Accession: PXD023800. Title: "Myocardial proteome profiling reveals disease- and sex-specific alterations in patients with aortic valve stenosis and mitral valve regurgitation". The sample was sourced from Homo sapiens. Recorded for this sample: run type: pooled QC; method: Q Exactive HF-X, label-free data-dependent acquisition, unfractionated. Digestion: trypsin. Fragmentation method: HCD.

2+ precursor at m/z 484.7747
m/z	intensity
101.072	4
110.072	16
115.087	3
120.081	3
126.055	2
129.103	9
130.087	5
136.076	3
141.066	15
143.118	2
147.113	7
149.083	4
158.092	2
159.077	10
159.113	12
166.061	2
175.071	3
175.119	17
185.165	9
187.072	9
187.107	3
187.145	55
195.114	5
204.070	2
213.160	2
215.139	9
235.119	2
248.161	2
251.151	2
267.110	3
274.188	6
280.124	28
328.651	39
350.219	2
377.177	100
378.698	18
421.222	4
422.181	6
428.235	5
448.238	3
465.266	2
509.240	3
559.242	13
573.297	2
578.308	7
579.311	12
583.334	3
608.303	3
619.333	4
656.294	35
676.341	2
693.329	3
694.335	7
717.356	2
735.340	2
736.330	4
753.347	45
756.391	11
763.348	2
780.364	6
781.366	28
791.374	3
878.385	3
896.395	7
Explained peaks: 147.113 [y(1)+ +K], 248.161 [y(2)+ +T], 619.333 [y(5)+ +EEI], 756.391 [y(6)+ +H], 378.698 [y(6)++], 428.235 [y(7)++ +V], 213.160 [b(2)+ +IV], 350.219 [b(3)+ +H], 608.303 [b(5)+ +EE], 129.103 [y(1)-H2O+], 130.087 [y(1)-NH3+], 185.165 [a(2)+], 110.072 [H immonium]
Peptide matches:
  IVHEEITK (prob. 0.80)
  another sequence or form (prob. 0.20)
Neutral mass: 967.535 Da